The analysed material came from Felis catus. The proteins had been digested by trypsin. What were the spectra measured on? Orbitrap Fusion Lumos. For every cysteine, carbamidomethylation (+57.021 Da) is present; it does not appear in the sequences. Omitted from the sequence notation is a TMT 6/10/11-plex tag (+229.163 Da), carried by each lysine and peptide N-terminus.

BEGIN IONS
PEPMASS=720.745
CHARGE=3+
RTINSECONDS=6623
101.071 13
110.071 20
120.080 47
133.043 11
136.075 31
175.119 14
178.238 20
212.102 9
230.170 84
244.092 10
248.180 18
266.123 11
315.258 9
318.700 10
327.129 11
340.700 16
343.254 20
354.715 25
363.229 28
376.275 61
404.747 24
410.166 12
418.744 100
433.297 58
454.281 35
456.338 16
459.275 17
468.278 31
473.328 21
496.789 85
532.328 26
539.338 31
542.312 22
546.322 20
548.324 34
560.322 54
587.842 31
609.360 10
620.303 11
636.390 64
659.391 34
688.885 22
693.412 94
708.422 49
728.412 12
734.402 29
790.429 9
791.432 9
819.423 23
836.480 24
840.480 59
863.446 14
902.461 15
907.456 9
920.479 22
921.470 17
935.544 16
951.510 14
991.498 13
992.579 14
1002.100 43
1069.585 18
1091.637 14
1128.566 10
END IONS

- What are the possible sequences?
  LLHDQVGVTQFGPYK
Probability correct: 99%
Next best: nothing close

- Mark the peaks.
  Imm-Q: 101.071
Imm-H: 110.071
Imm-F: 120.080
Imm-Y: 136.075
whole tag: 230.170
DQ internal: 244.092
a1: 315.258
y3 2+: 318.700
b1: 343.254
b4 2+: 354.715
y1: 376.275
b5 2+: 418.744
b2: 456.338
b6-H2O 2+: 459.275
b6 2+: 468.278
b7 2+: 496.789
y2: 539.338
b8 2+: 546.322
b9-H2O 2+: 587.842
y3: 636.390
y4: 693.412
b4: 708.422
b5: 836.480
y5: 840.480
b6: 935.544
y6-NH3: 951.510
b7: 992.579
y7: 1069.585
b8: 1091.637

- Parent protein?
  Coatomer subunit alpha (COPA, A0ABI7WVH3), residues 951 to 965.

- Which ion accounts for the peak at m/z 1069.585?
  m/z 1069.585, ion y7, the last 7 residues (TQFGPYK), charge 1+.

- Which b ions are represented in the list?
  b1, b2, b4, b5, b6, b7 and b8.

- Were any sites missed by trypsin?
  No missed sites.